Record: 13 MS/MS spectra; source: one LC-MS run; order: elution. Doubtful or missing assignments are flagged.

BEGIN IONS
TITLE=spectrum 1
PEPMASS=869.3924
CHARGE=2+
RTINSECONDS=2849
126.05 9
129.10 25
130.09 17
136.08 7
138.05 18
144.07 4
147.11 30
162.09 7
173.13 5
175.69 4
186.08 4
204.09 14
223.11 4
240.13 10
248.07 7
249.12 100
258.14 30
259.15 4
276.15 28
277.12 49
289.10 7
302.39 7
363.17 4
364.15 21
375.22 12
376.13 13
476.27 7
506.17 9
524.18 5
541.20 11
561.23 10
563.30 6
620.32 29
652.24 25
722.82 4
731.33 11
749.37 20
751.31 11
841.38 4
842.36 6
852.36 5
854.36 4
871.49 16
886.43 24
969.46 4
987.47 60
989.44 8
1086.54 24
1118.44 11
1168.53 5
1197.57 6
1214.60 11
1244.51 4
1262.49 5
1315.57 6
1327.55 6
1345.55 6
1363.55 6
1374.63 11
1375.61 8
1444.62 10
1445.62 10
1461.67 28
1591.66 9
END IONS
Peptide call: (+26)-SYSC(cam)QVTHEGSTVEK (moderate)
Annotated peaks:
129.10 y1-18
130.09 y1-17
136.08 imm Y
147.11 y1
248.07 internal SC(cam)
249.12 a2
258.14 y2-18
276.15 y2
277.12 b2
289.10 internal C(cam)Q
364.15 b3
375.22 y3
376.13 internal SC(cam)Q
476.27 y4
506.17 b4-18
524.18 b4
563.30 y5
620.32 y6
652.24 b5
731.33 y13^2
749.37 y7
751.31 b6
852.36 b7
886.43 y8
969.46 y9-18
987.47 y9
1086.54 y10
1118.44 b9
1197.57 y11-17
1214.60 y11
1244.51 b11-18
1345.55 b12-18
1363.55 b12
1374.63 y12
1444.62 b13-18
1445.62 b13-18 M+1
1461.67 y13
1591.66 b14

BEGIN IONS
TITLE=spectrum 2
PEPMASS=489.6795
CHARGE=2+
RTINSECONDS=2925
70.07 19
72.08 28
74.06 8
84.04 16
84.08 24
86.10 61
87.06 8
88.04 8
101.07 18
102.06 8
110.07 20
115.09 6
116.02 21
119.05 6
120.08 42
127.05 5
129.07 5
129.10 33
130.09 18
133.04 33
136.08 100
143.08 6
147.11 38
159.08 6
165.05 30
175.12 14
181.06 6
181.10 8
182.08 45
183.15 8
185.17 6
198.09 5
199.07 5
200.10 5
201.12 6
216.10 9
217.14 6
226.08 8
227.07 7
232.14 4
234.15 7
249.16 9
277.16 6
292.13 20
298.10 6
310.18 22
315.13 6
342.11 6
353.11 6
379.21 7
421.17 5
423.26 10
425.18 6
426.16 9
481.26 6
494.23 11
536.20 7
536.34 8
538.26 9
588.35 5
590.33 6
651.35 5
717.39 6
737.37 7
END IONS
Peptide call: YQEDTC(cam)Y (weak)
Annotated peaks:
74.06 imm T
84.04 imm E-18
88.04 imm D
101.07 imm Q
102.06 imm E
133.04 imm C(cam)
136.08 imm Y
182.08 y1
292.13 b2
342.11 y2
421.17 b3
536.20 b4

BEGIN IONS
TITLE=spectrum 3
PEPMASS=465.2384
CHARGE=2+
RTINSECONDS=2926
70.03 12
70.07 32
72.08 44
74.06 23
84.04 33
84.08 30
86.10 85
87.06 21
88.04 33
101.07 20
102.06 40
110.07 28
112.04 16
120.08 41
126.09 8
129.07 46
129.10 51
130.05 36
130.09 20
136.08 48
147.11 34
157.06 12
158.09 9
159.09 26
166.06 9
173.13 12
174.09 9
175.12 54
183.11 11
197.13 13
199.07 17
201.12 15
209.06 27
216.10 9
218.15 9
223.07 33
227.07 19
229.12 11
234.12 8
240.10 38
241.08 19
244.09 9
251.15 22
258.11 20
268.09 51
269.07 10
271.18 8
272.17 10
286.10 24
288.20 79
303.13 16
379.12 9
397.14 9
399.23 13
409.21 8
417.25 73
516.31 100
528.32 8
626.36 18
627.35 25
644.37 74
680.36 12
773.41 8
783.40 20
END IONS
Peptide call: (ac)-NEQVEIR (strong)
Mass error: +0.9 ppm; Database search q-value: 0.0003
Annotated peaks:
72.08 imm V
84.04 imm E-18
86.10 imm L/I
87.06 imm N
101.07 imm Q
102.06 imm E
129.07 a1
157.06 b1
158.09 y1-17
175.12 y1
201.12 internal VE-28
229.12 internal VE
258.11 a2
268.09 b2-18
271.18 y2-17
286.10 b2
288.20 y2
397.14 b3-17
399.23 y3-18
417.25 y3
516.31 y4
626.36 y5-18
627.35 y5-17
644.37 y5
773.41 y6

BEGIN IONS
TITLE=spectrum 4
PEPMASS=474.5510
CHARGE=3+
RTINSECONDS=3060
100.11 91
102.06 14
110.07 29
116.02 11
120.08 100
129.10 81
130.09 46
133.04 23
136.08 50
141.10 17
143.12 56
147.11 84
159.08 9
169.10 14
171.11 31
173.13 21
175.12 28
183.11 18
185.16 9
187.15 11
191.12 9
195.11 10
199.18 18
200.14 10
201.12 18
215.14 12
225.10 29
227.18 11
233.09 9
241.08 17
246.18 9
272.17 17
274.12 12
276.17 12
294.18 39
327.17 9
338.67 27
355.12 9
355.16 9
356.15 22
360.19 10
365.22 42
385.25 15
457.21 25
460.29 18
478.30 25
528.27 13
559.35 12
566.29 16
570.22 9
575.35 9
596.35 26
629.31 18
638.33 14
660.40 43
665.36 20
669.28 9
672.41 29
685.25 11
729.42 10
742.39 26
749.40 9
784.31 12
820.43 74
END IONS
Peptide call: VSHSE(me)DDC(cam)LAFK (weak); VSHSED(me)DC(cam)LAFK (very weak); VSHSEDD(me)C(cam)LAFK (very weak)
Annotated peaks, taking the likeliest candidate:
110.07 imm H
120.08 imm F
129.10 y1-18
130.09 y1-17
133.04 imm C(cam)
147.11 y1
169.10 b2-18
183.11 y3^2
276.17 y2-18
294.18 y2
365.22 y3
478.30 y4
638.33 y5
669.28 b6
784.31 b7

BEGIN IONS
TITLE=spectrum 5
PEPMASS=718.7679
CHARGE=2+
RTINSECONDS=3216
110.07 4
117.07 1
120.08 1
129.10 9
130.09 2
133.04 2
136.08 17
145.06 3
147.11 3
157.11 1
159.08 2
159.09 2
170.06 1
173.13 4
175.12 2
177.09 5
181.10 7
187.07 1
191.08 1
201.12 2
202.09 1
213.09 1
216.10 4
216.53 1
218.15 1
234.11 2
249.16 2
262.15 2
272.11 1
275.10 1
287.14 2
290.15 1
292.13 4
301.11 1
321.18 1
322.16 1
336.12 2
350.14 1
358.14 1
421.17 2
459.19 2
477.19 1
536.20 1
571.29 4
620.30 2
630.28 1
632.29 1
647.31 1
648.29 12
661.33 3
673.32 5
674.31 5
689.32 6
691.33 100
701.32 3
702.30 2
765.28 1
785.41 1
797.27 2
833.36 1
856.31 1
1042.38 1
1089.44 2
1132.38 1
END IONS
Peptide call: YQEDTC(cam)YGDAGSA (strong)
Mass error: +1.0 ppm; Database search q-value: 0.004; Specificity: one end was not made by the enzyme
Annotated peaks:
133.04 imm C(cam)
136.08 imm Y
159.08 y2-18
177.09 y2
216.10 y3-18
234.11 y3
275.10 b2-17
287.14 y4-18
292.13 b2
421.17 b3
459.19 y6-18
477.19 y6
536.20 b4
797.27 b6
1132.38 b9

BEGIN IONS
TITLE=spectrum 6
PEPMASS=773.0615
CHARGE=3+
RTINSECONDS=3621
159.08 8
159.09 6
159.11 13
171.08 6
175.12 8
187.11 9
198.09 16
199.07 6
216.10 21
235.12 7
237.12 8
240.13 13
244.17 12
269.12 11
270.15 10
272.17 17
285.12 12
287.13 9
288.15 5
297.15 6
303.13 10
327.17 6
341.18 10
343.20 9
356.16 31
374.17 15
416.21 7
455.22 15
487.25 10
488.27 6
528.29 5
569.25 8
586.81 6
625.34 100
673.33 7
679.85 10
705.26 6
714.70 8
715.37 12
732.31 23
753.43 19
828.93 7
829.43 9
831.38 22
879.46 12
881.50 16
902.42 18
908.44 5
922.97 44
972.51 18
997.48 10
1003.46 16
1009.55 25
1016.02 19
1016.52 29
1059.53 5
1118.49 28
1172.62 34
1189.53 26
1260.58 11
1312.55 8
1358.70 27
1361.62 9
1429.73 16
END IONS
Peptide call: no confident match

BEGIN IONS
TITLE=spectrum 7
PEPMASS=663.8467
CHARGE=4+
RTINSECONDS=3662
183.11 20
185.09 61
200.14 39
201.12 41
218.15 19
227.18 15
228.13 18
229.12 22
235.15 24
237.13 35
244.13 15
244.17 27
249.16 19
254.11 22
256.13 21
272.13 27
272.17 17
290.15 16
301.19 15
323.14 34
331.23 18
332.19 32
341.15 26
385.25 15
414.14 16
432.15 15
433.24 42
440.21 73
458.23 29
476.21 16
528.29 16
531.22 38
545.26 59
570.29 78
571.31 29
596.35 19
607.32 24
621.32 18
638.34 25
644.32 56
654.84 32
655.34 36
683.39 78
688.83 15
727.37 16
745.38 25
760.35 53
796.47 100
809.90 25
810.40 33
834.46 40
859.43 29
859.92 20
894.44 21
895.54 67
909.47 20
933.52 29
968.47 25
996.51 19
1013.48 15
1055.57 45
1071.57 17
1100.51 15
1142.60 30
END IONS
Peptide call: no reliable match

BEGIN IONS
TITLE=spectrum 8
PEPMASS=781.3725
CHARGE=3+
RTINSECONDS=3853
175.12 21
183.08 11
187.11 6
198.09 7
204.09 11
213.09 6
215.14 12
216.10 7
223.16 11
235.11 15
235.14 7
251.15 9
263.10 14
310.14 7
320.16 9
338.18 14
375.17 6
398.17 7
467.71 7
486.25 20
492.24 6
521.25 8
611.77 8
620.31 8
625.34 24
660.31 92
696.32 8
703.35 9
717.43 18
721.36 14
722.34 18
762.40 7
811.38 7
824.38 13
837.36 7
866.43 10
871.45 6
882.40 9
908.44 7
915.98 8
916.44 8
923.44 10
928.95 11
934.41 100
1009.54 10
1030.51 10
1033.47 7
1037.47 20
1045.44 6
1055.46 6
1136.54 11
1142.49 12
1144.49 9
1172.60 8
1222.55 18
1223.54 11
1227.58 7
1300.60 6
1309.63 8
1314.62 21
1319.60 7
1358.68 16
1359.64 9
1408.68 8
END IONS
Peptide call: KEDIPPADLSDQVPDTESETR (strong)
Mass error: +1.5 ppm; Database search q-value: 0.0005; Specificity: one end was not made by the enzyme
Annotated peaks:
175.12 y1
467.71 y8^2
486.25 b4
492.24 y4
696.32 b13-17^2
722.34 y6
837.36 y7
866.43 b8
934.41 y8
1033.47 y9
1144.49 y10-17
1309.63 b12
1408.68 b13

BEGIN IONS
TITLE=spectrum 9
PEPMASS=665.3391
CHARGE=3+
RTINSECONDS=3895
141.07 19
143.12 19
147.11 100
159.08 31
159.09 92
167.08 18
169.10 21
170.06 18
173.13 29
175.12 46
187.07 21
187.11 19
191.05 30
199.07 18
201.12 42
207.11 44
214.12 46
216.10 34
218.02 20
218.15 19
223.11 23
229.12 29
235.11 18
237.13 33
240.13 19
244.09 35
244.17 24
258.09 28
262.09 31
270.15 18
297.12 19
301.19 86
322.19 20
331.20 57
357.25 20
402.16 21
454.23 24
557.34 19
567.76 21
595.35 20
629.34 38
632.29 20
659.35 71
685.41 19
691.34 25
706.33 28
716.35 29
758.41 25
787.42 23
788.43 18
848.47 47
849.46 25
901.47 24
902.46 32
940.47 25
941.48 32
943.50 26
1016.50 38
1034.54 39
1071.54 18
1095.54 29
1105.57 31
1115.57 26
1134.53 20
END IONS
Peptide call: ASQGIS(-h2o)SYLAWYQQKPGK (very weak); ASQGISS(-h2o)YLAWYQQKPGK (very weak)
Annotated peaks, taking the likeliest candidate:
141.07 b2-18
147.11 y1
159.08 b2
159.09 imm W
187.11 y2-17
240.13 internal GIS(-h2o)
270.15 internal IS(-h2o)S
301.19 y3
557.34 y5
659.35 precursor-18^3
685.41 y6
848.47 y7
1034.54 y8
1105.57 y9

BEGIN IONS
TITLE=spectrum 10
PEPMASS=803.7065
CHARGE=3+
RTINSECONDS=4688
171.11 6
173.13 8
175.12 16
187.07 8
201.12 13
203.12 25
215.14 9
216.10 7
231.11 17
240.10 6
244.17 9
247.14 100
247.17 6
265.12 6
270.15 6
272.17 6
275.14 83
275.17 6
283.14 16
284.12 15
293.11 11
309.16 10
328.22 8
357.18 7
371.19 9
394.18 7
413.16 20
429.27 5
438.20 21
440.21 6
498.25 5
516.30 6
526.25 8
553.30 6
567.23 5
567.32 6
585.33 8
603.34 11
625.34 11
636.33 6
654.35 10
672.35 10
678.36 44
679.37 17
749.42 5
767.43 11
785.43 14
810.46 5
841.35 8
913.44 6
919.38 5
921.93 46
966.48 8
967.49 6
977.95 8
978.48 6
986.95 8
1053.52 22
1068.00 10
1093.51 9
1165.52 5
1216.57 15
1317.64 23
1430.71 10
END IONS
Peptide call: (+26)-TFYEPGEEITYSC(cam)KPGYVSR (moderate)
Annotated peaks:
175.12 y1
187.07 internal GE
215.14 internal IT
247.14 a2
265.12 internal TY
275.14 b2
284.12 internal EPG
293.11 internal YE
413.16 internal EPGE
438.20 b3
526.25 internal PGEEI
567.23 b4
678.36 y6
913.44 y16-17^2
921.93 y16^2
966.48 y8
977.95 y17-17^2
1053.52 y9
1068.00 y18^2
1216.57 y10
1317.64 y11
1430.71 y12

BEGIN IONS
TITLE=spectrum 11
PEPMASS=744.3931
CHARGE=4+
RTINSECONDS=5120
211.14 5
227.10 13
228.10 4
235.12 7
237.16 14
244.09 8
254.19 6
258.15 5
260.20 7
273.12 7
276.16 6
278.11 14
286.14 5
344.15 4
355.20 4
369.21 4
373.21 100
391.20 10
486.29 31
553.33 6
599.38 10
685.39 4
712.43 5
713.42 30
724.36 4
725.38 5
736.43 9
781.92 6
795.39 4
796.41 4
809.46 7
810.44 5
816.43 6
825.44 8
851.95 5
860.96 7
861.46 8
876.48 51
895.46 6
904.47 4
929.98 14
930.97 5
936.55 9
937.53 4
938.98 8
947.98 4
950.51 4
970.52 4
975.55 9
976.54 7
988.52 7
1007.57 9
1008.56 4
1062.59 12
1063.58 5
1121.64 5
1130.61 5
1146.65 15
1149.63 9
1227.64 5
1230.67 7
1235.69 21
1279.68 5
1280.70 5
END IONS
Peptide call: AVDQSVLLMK(cam)PDAELSASSVYNLLPEK (very weak); AVDQSVLLMKPDAE(cam)LSASSVYNLLPEK (very weak); AVDQSVLLMKPD(cam)AELSASSVYNLLPEK (very weak); AVDQSVLLM(cam)KPDAELSASSVYNLLPEK (very weak)
Annotated peaks, taking the likeliest candidate:
211.14 internal LP
227.10 internal PE
244.09 internal DQ
258.15 a3
276.16 y2
278.11 internal YN
286.14 b3
355.20 y3-18
373.21 y3
391.20 internal YNL
486.29 y4
599.38 y5
713.42 y6
825.44 y22^3
876.48 y7
904.47 b17-18^2
947.98 b18-18^2
975.55 y8
1062.59 y9

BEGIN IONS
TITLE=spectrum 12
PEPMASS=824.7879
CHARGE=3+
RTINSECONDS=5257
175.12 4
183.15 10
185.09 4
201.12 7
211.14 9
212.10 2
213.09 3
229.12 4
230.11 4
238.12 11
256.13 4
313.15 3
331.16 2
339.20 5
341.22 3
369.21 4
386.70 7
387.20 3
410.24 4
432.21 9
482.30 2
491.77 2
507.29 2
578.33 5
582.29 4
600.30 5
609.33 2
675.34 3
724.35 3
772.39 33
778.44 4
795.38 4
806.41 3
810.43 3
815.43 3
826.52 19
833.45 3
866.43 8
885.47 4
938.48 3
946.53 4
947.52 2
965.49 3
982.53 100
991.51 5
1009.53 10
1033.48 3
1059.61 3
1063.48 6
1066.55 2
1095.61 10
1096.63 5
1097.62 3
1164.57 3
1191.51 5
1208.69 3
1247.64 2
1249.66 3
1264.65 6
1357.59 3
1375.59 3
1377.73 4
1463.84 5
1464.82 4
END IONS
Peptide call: TTQTPAPIQAPSAILPLPGQSVER (very strong)
Mass error: +1.4 ppm; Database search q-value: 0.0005; Specificity: one end was not made by the enzyme
Annotated peaks:
175.12 y1
183.15 internal PI-28
185.09 b2-18
201.12 internal VE-28
211.14 internal PI
212.10 internal TQ-18
229.12 internal VE
230.11 internal TQ
313.15 b3-18
331.16 b3
339.20 internal PIQ
369.21 internal PSAI
386.70 y7^2
410.24 internal APIQ
432.21 b4
482.30 internal PSAIL
491.77 y9^2
507.29 internal PAPIQ
578.33 internal PAPIQA
582.29 b6-18
600.30 b6
675.34 y6
772.39 y7
810.43 b8
885.47 y8
938.48 b9
965.49 y9-17
982.53 y9
991.51 b10-18
1009.53 b10
1095.61 y10
1208.69 y11
1247.64 b13-17
1264.65 b13
1377.73 b14
1463.84 y14

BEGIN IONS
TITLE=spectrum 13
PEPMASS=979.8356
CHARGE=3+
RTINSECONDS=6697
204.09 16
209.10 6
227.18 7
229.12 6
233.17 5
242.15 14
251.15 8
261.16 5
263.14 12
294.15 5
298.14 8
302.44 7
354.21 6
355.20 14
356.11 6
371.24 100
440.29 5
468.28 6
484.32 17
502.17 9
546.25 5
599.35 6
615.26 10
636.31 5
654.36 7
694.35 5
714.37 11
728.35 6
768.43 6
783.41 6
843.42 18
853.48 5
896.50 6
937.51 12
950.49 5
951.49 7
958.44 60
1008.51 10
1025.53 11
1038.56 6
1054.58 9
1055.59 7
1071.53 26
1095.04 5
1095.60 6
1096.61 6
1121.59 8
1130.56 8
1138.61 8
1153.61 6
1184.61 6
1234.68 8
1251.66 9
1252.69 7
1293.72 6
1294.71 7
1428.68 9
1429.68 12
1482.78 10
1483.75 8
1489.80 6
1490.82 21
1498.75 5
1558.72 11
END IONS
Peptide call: GQ(deam)AGLQRALEILQEEDLIDEDDIPVR as its M+1 isotope (weak); GQAGLQ(deam)RALEILQEEDLIDEDDIPVR as its M+1 isotope (weak)
Annotated peaks, taking the likeliest candidate:
227.18 internal IL
229.12 internal DL
242.15 internal LQ
354.21 y3-17
371.24 y3
484.32 y4
502.17 internal QEED
599.35 y5
694.35 b7-18
714.37 y6
783.41 b8
843.42 y7
896.50 b9
958.44 y8
1008.51 b10-17
1025.53 b10
1071.53 y9
1121.59 b11-17
1138.61 b11
1184.61 y10
1234.68 b12-17
1428.68 y12
1429.68 y12 M+1

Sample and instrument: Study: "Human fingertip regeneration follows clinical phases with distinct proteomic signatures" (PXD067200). The sample was taken from Homo sapiens. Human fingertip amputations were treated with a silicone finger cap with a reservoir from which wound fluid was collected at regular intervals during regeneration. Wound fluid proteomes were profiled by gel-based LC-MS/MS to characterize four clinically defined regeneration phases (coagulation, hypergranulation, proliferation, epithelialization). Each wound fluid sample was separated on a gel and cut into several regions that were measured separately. Recorded for this sample: material: wound fluid; clinical group: fingertip amputation wound; treatment: silicone finger cap. Digest: trypsin. Instrument = Q Exactive HF.